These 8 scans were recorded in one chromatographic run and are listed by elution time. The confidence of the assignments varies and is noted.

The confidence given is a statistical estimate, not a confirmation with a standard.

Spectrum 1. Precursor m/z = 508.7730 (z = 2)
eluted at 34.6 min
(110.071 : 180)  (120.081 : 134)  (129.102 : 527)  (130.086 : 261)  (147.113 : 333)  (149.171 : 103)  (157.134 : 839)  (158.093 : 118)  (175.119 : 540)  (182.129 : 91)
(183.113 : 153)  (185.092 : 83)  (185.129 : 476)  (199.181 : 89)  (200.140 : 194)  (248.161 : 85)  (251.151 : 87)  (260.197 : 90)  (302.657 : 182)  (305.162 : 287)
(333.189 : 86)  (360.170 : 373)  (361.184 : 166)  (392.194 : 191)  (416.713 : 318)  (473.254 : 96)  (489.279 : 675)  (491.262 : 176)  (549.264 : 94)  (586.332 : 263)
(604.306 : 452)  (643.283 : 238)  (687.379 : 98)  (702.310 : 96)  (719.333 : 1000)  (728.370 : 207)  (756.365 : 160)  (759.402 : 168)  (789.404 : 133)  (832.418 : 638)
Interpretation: ALLN(+0.98)DKGER - near certain
Chemical formula: C42H73N13O16
Source protein: Translation initiation factor IF-2 (infB, Q8R5Z1)
Protein positions: 456-464
Organism: Fusobacterium nucleatum
Neutral mass: 1015.531 Da
Marked peaks:
719.333  y6
157.134  a2
489.279  y4
832.418  y7
175.119  y1
185.129  b2
604.306  y5
360.170  y6 2+
416.713  y7 2+
302.657  y5 2+
361.184  y3
158.093  y1-NH3
473.254  y8 2+
702.310  y6-NH3

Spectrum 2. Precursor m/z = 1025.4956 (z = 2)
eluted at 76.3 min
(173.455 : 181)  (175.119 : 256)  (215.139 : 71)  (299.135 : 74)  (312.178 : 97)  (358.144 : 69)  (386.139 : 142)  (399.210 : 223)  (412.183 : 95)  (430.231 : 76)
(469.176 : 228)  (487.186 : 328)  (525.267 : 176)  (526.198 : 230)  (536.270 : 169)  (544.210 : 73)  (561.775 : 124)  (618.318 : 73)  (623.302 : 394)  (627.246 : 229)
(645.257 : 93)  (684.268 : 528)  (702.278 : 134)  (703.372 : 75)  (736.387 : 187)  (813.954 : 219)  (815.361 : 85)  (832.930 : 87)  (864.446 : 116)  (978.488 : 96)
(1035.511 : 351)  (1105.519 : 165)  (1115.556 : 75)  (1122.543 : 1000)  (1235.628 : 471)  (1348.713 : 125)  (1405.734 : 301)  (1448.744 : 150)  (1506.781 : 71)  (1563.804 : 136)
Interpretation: C(+39.99)EITGTGLISGNQISHSHR - likely
Neutral mass: 2048.977 Da
Marked peaks:
1122.543  y10
684.268  b7-H2O
1235.628  y11
623.302  y5
1035.511  y9
487.186  b4
1405.734  y13
175.119  y1
526.198  b5-H2O
627.246  b6-H2O
469.176  b4-H2O
399.210  y3
736.387  y6
536.270  y4
1105.519  y10-NH3
386.139  b3
1563.804  y15
702.278  b7
1348.713  y12
561.775  y10 2+
864.446  y7
312.178  y2
978.488  y8
645.257  b6
832.930  y16 2+
815.361  b8
703.372  y13 2+
544.210  b5
618.318  y11 2+
215.139  internal IT
1506.781  y14
358.144  a3

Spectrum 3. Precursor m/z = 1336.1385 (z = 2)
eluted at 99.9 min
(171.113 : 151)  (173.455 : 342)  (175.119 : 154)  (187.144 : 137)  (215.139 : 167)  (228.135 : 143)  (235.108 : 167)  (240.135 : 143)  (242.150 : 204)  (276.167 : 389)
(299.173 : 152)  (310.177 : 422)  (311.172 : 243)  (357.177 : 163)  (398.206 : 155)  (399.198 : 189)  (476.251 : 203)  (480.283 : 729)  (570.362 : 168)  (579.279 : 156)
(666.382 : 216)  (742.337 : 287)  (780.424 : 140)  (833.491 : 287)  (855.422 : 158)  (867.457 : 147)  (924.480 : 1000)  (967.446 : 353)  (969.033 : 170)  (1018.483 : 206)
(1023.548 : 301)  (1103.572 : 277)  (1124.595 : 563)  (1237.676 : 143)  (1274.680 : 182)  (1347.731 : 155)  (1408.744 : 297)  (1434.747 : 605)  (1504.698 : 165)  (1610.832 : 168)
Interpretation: GVEAYGQEGDMFIGISTSGNSPNVIK isolated at M+1 - toss-up
Neutral mass: 2670.262 Da (M+1 peak)
Marked peaks:
1103.572  y11
570.362  y5
357.177  b4

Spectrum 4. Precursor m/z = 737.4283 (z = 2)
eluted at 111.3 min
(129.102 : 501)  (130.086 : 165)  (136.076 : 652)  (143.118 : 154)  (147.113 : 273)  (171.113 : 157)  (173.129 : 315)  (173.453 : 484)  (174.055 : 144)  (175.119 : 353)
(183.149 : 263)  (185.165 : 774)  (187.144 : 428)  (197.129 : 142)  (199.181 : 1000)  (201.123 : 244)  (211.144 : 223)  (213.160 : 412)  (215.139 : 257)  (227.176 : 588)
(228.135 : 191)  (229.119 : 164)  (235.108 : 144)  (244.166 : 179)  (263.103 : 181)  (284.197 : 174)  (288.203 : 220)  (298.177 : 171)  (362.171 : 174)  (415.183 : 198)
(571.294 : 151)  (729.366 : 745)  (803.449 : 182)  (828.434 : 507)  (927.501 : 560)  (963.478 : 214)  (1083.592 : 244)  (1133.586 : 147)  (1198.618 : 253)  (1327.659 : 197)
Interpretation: IIIGIC(+57.02)GGLQMLGK isolated at M+1 - likely
Neutral mass: 1472.842 Da (M+1 peak)
Marked peaks:
199.181  a2
227.176  b2
129.102  y1-H2O
147.113  y1
963.478  y9
228.135  internal GGL
803.449  y8
284.197  internal IIG
130.086  y1-NH3
1133.586  y11

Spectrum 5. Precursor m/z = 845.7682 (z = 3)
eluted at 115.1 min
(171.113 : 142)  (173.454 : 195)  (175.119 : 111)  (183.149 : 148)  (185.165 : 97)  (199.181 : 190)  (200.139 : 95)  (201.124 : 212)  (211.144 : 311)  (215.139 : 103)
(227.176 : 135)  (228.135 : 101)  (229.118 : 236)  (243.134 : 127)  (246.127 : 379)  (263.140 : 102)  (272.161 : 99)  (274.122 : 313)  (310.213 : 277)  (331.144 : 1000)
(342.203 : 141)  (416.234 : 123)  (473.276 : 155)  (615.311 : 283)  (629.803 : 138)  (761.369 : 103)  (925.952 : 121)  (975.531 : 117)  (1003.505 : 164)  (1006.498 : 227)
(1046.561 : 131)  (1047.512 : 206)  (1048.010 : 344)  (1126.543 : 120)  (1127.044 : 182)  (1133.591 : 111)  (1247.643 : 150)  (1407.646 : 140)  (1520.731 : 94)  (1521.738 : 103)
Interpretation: C(+57.02)LGIPLVYVLN(+0.98)C(+57.02)SGVKLDEQEK - toss-up
Neutral mass: 2534.283 Da
Marked peaks:
331.144  b3
246.127  a2
274.122  b2
310.213  internal PLV
473.276  internal PLVY
1407.646  y12
1521.738  y13 M+1
761.369  y6
1520.731  y13

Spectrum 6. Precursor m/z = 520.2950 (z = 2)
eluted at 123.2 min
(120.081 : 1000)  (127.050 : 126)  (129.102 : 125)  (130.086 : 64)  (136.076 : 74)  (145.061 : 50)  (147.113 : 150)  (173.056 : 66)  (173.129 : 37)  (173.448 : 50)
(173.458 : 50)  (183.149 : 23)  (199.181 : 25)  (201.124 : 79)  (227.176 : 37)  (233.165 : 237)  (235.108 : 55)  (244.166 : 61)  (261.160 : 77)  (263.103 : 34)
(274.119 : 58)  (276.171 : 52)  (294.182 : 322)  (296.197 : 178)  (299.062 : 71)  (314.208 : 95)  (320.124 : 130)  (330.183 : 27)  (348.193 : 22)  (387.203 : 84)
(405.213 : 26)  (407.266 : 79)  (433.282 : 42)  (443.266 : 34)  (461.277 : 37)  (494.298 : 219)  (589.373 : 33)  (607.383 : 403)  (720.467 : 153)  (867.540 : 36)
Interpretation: GDFILSLFK - near certain
Chemical formula: C51H78N10O13
Source protein: Peptidyl-prolyl cis-trans isomerase (HMPREF0397_1674, D5REN9)
Protein positions: 188-196
Organism: Fusobacterium nucleatum
Neutral mass: 1038.575 Da
Marked peaks:
120.081  imm F
607.383  y5
294.182  y2
233.165  internal FI-CO
494.298  y4
296.197  internal ILS-H2O
720.467  y6
147.113  y1
320.124  b3
129.102  y1-H2O
314.208  internal ILS
201.124  internal LS
407.266  y3
261.160  internal FI
173.056  b2
130.086  y1-NH3
235.108  internal DF-CO
276.171  y2-H2O
145.061  a2
461.277  internal FILS
173.129  internal LS-CO
227.176  internal IL
867.540  y7
263.103  internal DF
589.373  y5-H2O
330.183  internal SLF-H2O
199.181  internal IL-CO
348.193  internal SLF

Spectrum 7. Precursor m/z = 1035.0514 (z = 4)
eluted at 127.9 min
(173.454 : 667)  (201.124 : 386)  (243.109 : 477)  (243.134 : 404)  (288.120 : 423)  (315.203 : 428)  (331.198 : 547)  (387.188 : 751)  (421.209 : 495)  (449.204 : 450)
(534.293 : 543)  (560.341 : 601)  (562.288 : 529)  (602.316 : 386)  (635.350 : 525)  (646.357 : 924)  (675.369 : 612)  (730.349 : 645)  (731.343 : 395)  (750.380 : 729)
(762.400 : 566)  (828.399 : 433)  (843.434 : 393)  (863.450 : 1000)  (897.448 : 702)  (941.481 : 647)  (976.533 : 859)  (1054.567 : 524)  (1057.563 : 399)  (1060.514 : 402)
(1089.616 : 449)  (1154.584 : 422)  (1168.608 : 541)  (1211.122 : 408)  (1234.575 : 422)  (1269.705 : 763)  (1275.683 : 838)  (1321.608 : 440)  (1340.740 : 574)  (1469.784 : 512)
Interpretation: KYEIMYIINPTVLEEGREELVNQVNALLTSN(+0.98)GATIAK isolated at M+2 - very likely
Chemical formula: C183H300N46O60S
Source protein: Small ribosomal subunit protein bS6 (rpsF, Q8RIE3)
Protein positions: 3-39
Organism: Fusobacterium nucleatum
Neutral mass: 4136.176 Da (M+2 peak)
Marked peaks:
863.450  y9
976.533  y10
941.481  b7
675.369  y7
560.341  y6
762.400  y8
534.293  b4
1168.608  b9
1054.567  b8
421.209  b3
1089.616  y11
828.399  b6
1154.584  b19 2+
1211.122  b20 2+
201.124  y2-NH3

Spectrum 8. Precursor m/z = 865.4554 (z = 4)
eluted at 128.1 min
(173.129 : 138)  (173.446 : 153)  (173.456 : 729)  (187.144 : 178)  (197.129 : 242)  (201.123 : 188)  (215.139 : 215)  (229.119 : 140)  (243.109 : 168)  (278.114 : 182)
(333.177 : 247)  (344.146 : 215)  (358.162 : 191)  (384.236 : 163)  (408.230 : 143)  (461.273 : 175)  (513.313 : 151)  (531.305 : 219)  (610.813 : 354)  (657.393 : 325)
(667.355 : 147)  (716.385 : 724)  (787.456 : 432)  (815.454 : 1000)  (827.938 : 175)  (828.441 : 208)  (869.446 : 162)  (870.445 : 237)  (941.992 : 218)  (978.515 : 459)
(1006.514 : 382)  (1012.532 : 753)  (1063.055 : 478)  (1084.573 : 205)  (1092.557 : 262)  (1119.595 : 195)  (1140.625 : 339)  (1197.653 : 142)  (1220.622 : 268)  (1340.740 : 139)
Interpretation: RNIFGQVYNQLIEDIANETVKPEEPVKGEK isolated at M+1 - near certain
Chemical formula: C153H245N41O50
Source protein: peptidylprolyl isomerase (HMPREF0397_1431, D5RDZ6)
Protein positions: 185-214
Organism: Fusobacterium nucleatum
Neutral mass: 3457.792 Da (M+1 peak)
Marked peaks:
815.454  b7
1012.532  y9
716.385  b6
1063.055  y19 2+
978.515  b8
787.456  a7
1006.514  y18 2+
610.813  b10 2+
1140.625  y10
657.393  y6
1220.622  b10
1092.557  b9
333.177  y3
197.129  internal PV
531.305  b4
941.992  y17 2+
828.441  y15 2+ M+1
1119.595  y20 2+
358.162  internal IED
201.123  internal TV
278.114  internal YN
827.938  y15 2+
461.273  y4
243.109  internal NQ
384.236  b3
667.355  b11 2+
408.230  b7 2+
229.119  internal DI
1340.740  y12
173.129  internal TV-CO

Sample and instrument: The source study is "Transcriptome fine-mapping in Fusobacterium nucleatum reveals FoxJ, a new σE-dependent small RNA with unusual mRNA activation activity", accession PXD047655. The sample comes from Fusobacterium nucleatum subsp. nucleatum ATCC 23726. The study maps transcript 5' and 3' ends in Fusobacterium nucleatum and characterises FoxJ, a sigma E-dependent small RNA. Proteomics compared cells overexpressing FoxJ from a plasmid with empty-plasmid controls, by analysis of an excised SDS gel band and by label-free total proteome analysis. Recorded for this sample: strain: ATCC 23726; material: cells; genome: NZ_CP028109.1. Digestion of the proteins employed trypsin. Measured on Orbitrap Fusion (HCD).